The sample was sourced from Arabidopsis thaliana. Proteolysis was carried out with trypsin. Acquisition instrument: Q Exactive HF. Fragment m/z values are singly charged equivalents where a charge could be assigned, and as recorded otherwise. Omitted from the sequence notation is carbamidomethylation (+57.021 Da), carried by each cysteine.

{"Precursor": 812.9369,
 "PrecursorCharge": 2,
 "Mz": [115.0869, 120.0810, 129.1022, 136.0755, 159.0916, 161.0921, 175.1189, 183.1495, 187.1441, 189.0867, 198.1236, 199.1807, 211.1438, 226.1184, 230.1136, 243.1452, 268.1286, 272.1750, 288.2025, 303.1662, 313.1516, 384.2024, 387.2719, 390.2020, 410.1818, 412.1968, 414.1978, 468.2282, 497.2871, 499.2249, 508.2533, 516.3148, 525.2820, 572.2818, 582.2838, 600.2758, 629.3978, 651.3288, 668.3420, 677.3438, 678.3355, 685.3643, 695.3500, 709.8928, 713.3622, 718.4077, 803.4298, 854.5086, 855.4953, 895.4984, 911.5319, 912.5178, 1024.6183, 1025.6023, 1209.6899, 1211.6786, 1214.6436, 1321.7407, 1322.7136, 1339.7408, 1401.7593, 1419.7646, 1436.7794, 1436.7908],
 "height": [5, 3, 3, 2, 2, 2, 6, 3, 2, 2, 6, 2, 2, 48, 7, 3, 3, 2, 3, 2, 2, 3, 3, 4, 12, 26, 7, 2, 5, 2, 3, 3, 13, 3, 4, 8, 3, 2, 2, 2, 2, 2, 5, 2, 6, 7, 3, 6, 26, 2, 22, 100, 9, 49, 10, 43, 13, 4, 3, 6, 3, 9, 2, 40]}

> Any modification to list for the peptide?
Yes, report deamidation on Q9.

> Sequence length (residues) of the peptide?
Its length is 14 residues.

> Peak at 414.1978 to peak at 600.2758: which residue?
Gap of 186.0780 observed, consistent with residue mass 186.0793 for tryptophan (W).

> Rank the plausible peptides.
1. TSPQWLGPQ(deam)IEVIR (98%)

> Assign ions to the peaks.
175.1189: y1
288.2025: y2
387.2719: y3
516.3148: y4
629.3978: y5
855.4953: y7
912.5178: y8
1025.6023: y9
1211.6786: y10
1339.7408: y11
1436.7908: y12
189.0867: b2
414.1978: b4
600.2758: b5
713.3622: b6
895.4984: y8-17
1322.7136: y11-17
1419.7646: y12-17
709.8928: y12-18^2+
268.1286: b3-18
695.3500: b6-18
161.0921: a2
572.2818: a5
685.3643: a6
198.1236: int(PQ-28)
226.1184: int(PQ)
313.1516: int(SPQ)
412.1968: int(PQW)
525.2820: int(PQWL)
159.0916: imm. W

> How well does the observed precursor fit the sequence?
Error in ppm: -1.7 (calculated m/z 812.9383).

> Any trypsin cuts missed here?
Count: 0.

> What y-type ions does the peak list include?
y1, y2, y3, y4, y5, y7, y8, y9, y10, y11 and y12.